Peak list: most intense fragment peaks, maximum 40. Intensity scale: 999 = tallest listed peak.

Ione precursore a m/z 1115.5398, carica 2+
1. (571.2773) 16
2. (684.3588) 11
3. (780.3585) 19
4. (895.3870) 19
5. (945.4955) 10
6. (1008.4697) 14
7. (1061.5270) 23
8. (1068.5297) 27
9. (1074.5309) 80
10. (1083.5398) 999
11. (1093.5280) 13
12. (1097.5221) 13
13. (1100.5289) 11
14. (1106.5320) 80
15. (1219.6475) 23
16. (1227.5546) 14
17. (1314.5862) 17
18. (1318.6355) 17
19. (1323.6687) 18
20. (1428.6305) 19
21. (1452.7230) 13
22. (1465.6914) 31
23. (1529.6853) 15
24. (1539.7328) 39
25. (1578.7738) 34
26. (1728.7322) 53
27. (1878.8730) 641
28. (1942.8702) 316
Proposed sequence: SPTGEVIFGGETM(ox)RFW(ox)DLR
Est. probability: 0.35
Ions assigned: 571.2773 b(6)+; 684.3588 b(7)+; 1074.5309 b(11)+; 1942.8702 b(17)+; 1529.6853 y(12)-NH3+; 1878.8730 b(17)-CH4SO+; 1083.5398 parent-CH4SO++; 1106.5320 parent-H2O++

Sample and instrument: Organism of origin: Arabidopsis thaliana. Protease: trypsin. The data come from Q Exactive.